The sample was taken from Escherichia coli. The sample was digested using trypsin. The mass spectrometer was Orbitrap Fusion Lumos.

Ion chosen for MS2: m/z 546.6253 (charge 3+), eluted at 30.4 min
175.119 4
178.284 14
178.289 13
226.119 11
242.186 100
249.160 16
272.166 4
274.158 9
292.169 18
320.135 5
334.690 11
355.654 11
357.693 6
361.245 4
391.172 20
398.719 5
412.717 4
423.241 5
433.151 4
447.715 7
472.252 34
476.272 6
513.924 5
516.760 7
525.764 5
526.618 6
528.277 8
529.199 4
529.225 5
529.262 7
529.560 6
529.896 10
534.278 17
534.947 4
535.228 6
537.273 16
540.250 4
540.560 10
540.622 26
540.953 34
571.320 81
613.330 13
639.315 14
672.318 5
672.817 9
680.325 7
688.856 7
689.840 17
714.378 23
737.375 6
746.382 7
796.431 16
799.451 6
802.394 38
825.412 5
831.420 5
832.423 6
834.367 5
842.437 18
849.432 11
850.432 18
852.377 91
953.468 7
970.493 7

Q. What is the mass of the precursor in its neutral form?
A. Neutral mass = 3 × (m/z − 1.00728) = 1636.854 Da.

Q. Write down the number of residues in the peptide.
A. 14 residues.

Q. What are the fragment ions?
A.
| m/z | ion |
|---|---|
| 226.119 | internal PQ |
| 242.186 | y_2-H2O |
| 334.690 | b_6 2+ |
| 357.693 | y_6 2+ |
| 361.245 | y_3 |
| 398.719 | b_7 2+ |
| 412.717 | y_7-H2O 2+ |
| 472.252 | b_4 |
| 476.272 | y_4 |
| 525.764 | y_9-NH3 2+ |
| 534.278 | y_9 2+ |
| 540.622 | precursor-H2O 3+ |
| 540.953 | precursor-NH3 3+ |
| 571.320 | b_5 |
| 613.330 | y_5 |
| 639.315 | b_11 2+ |
| 688.856 | y_12-H2O 2+ |
| 689.840 | b_12 2+ |
| 714.378 | y_6 |
| 737.375 | b_13-H2O 2+ |
| 746.382 | b_13 2+ |
| 796.431 | b_7 |
| 825.412 | y_7-NH3 |
| 842.437 | y_7 |
| 953.468 | y_8-NH3 |
| 970.493 | y_8 |

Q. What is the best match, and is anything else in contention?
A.
1. SRIDVPQQTHDTLK (confidence 99%)